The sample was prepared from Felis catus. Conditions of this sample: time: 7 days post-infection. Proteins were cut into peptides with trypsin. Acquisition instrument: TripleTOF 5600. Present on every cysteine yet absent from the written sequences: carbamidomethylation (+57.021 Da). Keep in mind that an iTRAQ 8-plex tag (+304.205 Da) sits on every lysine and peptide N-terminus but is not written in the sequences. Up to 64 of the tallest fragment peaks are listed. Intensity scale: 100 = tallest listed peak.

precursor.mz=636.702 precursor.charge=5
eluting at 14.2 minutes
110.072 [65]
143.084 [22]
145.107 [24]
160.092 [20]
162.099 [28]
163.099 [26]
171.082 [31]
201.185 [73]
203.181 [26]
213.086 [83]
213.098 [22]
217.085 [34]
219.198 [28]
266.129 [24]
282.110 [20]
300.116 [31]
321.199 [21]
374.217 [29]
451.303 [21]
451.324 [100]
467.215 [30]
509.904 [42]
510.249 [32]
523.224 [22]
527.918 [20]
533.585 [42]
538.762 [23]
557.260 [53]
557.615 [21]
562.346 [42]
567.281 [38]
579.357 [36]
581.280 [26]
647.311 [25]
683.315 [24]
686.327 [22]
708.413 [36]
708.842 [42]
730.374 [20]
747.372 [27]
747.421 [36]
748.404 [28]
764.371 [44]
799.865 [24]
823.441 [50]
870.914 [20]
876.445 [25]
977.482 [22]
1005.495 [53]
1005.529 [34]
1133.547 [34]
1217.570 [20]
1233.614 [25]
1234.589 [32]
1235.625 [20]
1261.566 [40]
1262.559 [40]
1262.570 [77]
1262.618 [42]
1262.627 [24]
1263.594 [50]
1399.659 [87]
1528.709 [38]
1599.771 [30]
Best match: RGGGDEEAGEHQAAAESPDSTDEQK (prob. 99%)
Elemental formula: C114[13C]14H203N39[15N]2O53 | Monoisotopic mass: 3178.4860 Da | Matched intensity: 48% | Bonds covered: 13 of 24 | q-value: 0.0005 | Protein match: A kinase-anchoring proteins AKAP-5 and AKAP-12 calmodulin (CaM)-binding domain-containing protein (AKAP12, A0ABI7Y1Y1) | Position in protein: 432-456 | Protein's organism: Felis catus | Precursor neutral mass: 3178.474 Da
Peak identities: y1 +K = 451.32, y3 +EQ = 708.41, y4 +D = 823.44, b6 = 876.45, b7 +E = 1005.50, b8++ +A = 538.76, b9 +G = 1133.55, b9++ = 567.28, b10 +E = 1262.57, b11 +H = 1399.66, b11+++ = 467.22, b12++ +Q = 764.37, b12+++ = 509.90, b13++ +A = 799.87, b13+++ = 533.59, b14+++ +A = 557.26, b15++ +A = 870.91, y2-NH3 = 562.35, y9-NH3++ = 647.31, b5-NH3 = 730.37, a10 = 1234.59, PD internal = 213.09, SPD internal = 300.12, imm(H) = 110.07